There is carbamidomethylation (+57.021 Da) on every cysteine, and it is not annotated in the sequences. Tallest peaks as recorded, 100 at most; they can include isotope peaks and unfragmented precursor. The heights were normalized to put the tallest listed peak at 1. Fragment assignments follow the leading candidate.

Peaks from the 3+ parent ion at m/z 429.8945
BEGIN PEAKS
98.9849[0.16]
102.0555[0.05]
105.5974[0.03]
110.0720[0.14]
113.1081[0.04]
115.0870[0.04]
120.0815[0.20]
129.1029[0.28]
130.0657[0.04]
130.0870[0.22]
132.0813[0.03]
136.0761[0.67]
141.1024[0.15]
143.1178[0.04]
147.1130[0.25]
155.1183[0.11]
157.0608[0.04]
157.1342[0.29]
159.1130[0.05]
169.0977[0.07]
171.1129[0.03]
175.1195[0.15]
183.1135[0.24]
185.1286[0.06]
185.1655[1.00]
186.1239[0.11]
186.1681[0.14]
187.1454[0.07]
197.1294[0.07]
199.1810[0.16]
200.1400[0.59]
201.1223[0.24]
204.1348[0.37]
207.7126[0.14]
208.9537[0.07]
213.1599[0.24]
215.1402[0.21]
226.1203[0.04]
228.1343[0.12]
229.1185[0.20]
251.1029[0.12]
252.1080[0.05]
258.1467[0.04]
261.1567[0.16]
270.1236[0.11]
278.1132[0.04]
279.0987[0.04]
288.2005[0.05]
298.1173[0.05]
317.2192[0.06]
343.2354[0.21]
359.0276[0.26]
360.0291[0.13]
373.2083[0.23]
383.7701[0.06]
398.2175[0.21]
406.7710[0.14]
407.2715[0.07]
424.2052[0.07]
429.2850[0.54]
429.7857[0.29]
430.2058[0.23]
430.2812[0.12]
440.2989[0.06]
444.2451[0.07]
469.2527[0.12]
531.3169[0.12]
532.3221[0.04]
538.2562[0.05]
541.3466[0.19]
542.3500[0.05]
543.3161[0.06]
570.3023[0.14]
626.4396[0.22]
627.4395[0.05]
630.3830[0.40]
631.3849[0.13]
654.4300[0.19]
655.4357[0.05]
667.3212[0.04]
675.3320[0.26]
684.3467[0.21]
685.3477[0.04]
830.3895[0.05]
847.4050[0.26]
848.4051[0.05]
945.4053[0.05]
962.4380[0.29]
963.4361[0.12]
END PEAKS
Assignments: 110.0720 -> immonium H; 129.1029 -> y1-H2O; 130.0870 -> y1-NH3; 136.0761 -> immonium Y; 147.1130 -> y1; 185.1655 -> a2; 186.1681 -> a2 isotope; 213.1599 -> b2; 261.1567 -> y2; 398.2175 -> y3; 424.2052 -> y7++; 469.2527 -> y4; 538.2562 -> y9++; 570.3023 -> y5; 667.3212 -> y6-NH3; 684.3467 -> y6; 685.3477 -> y6 isotope; 830.3895 -> y7-NH3; 847.4050 -> y7; 848.4051 -> y7 isotope; 945.4053 -> y8-NH3; 962.4380 -> y8; 963.4361 -> y8 isotope
Best candidate: VILDYNTAHNK
Conf.: high, 99%
Explained intensity: 35% | Bond coverage: 9 of 10 | Organism: Homo sapiens | Neutral mass: 1286.662 Da | Order not fixed by the main ion series: V1-I2

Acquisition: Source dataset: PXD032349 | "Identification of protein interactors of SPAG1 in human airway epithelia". Sample species: Homo sapiens. The digestion used trypsin. Fragment spectra were generated by HCD and measured on Q Exactive HF.